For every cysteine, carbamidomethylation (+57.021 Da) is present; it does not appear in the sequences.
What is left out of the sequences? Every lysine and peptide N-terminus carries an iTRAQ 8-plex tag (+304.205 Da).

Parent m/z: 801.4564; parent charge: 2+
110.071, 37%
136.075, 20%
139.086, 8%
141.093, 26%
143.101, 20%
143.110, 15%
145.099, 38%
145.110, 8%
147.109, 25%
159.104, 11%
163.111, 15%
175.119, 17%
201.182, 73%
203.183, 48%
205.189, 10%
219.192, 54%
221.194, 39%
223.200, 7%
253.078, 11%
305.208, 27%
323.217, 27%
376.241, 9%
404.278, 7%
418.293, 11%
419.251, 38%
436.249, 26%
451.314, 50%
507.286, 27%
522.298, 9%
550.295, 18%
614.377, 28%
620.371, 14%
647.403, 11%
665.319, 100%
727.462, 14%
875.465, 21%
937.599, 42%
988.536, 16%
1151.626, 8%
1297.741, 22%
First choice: NMDPLIYK - near certain, 99%
Monoisotopic mass: 1600.9108 Da
Precursor error: -7.8 ppm
Explained intensity: 35%
Bond coverage: 6 of 7
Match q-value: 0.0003
Protein match: Innexin (inx, A0A3R7MI87)
Residues: 339-346
Protein's organism: Penaeus vannamei
Peak assignments:
110.071, 37% = unknown
136.075, 20% = imm. Y
139.086, 8% = unknown
141.093, 26% = unknown
143.101, 20% = unknown
143.110, 15% = unknown
145.099, 38% = unknown
145.110, 8% = unknown
147.109, 25% = unknown
159.104, 11% = unknown
163.111, 15% = unknown
175.119, 17% = unknown
201.182, 73% = unknown
203.183, 48% = unknown
205.189, 10% = unknown
219.192, 54% = unknown
221.194, 39% = unknown
223.200, 7% = unknown
253.078, 11% = unknown
305.208, 27% = unknown
323.217, 27% = unknown
376.241, 9% = unknown
404.278, 7% = unknown
418.293, 11% = unknown
419.251, 38% = b1
436.249, 26% = unknown
451.314, 50% = y1
507.286, 27% = unknown
522.298, 9% = a2
550.295, 18% = b2
614.377, 28% = y2
620.371, 14% = unknown
647.403, 11% = unknown
665.319, 100% = b3
727.462, 14% = y3
875.465, 21% = b5
937.599, 42% = y5
988.536, 16% = b6
1151.626, 8% = unknown
1297.741, 22% = unknown

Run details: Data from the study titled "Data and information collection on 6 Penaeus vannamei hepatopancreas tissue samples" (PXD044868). The biological source of the sample is Penaeus vannamei. Recorded for this sample: material: hepatopancreas; treatment: white spot syndrome virus infection; time: 12 h post infection. Protease used: trypsin. Instrument for these spectra: Q Exactive HF.